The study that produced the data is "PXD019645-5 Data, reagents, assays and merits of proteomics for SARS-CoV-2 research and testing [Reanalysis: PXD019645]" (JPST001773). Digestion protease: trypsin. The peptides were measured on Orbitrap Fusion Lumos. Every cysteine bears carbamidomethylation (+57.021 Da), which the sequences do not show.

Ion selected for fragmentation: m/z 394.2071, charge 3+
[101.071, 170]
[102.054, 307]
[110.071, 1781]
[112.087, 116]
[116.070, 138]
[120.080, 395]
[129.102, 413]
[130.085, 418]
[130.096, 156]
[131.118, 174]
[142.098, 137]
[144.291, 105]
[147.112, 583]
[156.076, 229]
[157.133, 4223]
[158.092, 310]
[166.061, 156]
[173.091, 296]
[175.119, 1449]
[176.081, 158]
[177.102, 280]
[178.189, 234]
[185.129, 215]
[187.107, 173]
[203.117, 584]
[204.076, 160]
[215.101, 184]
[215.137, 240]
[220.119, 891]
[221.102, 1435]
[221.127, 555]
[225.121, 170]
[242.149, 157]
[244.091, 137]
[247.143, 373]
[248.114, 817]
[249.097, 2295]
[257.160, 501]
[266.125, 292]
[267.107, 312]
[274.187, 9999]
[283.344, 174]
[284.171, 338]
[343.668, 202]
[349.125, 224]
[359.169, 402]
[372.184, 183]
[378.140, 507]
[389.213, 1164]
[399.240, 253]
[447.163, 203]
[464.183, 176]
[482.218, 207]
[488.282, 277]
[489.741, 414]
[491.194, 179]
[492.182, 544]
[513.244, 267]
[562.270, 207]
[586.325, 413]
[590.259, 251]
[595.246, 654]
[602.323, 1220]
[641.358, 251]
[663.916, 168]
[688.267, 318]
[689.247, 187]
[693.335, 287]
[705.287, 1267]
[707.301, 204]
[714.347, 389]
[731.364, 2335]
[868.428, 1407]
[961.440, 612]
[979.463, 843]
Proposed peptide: AIQHENVDVR
Confidence: high
Next best: none in contention
Modified residues: none | Formula: C49H81N17O17 | Precursor mass error: -0.1 ppm | Matched intensity: 65% | Measured neutral mass: 1179.599 Da | Residues whose order the peaks leave open: A1-I2
Peak assignments: 101.071 = imm(Q) | 102.054 = imm(E) | 110.071 = imm(H) | 112.087 = imm(R-NH3) | 157.133 = a2 | 158.092 = y1-NH3 | 175.119 = y1 | 185.129 = b2 | 187.107 = internal-VD-CO | 215.101 = internal-VD | 242.149 = internal-IQ | 244.091 = internal-EN | 249.097 = internal-HE-H2O | 257.160 = y2-NH3 | 266.125 = internal-QH | 267.107 = internal-HE | 274.187 = y2 | 372.184 = y3-NH3 | 389.213 = y3 | 488.282 = y4 | 489.741 = y8-H2O++ | 562.270 = b5-NH3 | 602.323 = y5 | 693.335 = b6 | 714.347 = y6-NH3 | 731.364 = y6 | 868.428 = y7 | 979.463 = y8-NH3